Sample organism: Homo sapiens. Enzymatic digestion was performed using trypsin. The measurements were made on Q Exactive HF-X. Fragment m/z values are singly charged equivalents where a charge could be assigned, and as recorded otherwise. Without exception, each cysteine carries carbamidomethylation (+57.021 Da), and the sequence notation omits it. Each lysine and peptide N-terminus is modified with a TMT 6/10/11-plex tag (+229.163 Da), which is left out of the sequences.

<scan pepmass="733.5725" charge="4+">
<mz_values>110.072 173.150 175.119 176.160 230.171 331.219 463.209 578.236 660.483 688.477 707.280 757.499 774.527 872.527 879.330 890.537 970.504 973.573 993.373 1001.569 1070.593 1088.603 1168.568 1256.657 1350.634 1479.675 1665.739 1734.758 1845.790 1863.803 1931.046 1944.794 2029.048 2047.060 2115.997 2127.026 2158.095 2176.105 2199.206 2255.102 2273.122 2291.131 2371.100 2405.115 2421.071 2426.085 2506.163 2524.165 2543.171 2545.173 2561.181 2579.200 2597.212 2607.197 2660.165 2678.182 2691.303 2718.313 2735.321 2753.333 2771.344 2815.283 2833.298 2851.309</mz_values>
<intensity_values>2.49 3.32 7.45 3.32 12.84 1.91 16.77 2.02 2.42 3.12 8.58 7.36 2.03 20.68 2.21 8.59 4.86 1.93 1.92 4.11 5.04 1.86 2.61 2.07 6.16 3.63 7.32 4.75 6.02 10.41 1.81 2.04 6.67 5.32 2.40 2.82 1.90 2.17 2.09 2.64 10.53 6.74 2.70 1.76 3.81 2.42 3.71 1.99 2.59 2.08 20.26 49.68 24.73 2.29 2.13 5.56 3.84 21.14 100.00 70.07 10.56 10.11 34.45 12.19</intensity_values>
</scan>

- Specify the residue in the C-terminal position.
  Arginine, i.e. R.

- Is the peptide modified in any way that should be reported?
  Yes, it bears phosphorylation on S3 and phosphorylation on S6.

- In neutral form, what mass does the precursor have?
  2930.261 Da, obtained as 4 × (m/z − 1.00728).

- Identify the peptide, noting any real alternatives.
  TKS[Phospho]DES[Phospho]GEEKNGDEDCQR, probability 0.99

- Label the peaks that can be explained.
  872.527 → b4-H3PO4
463.209 → y3
230.171 → whole tag
1863.803 → y14-H3PO4
707.280 → y5
175.119 → y1
757.499 → b3-H3PO4
1665.739 → y12
1350.634 → y9
970.504 → b4
1734.758 → y13-H3PO4
1001.569 → b5-H3PO4
1479.675 → y10
688.477 → b2
2127.026 → b13-H3PO4
2371.100 → b15-H3PO4
1168.568 → b6-H3PO4
660.483 → a2
879.330 → y7
578.236 → y4
993.373 → y8
331.219 → b1

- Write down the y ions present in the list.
  y1, y3, y4, y5, y7, y8, y9, y10 and y12.

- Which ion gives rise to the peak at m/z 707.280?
  Ion y5 is the peak at m/z 707.280: the last 5 residues (EDCQR), charge 1+.